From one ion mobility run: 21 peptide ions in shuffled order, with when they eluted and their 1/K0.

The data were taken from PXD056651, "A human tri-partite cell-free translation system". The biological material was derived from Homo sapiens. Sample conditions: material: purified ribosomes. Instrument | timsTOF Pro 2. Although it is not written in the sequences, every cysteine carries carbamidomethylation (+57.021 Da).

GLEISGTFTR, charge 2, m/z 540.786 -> 1/K0 0.866, RT 57.6 min
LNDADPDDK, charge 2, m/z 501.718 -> 1/K0 0.820, RT 11.2 min
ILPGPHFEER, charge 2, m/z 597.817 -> 1/K0 0.926, RT 42.5 min
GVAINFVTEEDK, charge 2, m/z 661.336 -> 1/K0 0.939, RT 63.7 min
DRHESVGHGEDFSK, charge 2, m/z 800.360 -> 1/K0 0.997, RT 10.6 min
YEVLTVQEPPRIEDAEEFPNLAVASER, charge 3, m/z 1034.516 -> 1/K0 1.056, RT 91.6 min
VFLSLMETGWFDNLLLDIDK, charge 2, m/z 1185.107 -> 1/K0 1.262, RT 106.0 min
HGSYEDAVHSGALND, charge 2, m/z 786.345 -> 1/K0 0.997, RT 31.4 min
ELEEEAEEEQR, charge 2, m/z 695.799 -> 1/K0 0.941, RT 21.0 min
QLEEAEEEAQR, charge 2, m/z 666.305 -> 1/K0 0.926, RT 20.4 min
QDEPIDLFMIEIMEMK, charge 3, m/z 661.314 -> 1/K0 0.920, RT 105.6 min
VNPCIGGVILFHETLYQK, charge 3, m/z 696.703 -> 1/K0 0.973, RT 86.6 min
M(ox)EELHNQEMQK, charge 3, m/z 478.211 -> 1/K0 0.795, RT 12.7 min
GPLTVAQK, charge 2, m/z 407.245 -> 1/K0 0.746, RT 22.3 min
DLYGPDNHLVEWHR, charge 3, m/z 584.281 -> 1/K0 0.823, RT 58.6 min
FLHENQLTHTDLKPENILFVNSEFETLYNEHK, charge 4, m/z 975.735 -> 1/K0 1.129, RT 89.8 min
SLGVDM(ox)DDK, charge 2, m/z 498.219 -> 1/K0 0.805, RT 20.1 min
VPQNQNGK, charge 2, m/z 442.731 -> 1/K0 0.751, RT 4.5 min
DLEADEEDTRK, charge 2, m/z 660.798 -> 1/K0 0.930, RT 15.6 min
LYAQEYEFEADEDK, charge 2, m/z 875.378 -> 1/K0 1.069, RT 55.7 min
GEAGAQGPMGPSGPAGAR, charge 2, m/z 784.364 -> 1/K0 0.988, RT 28.4 min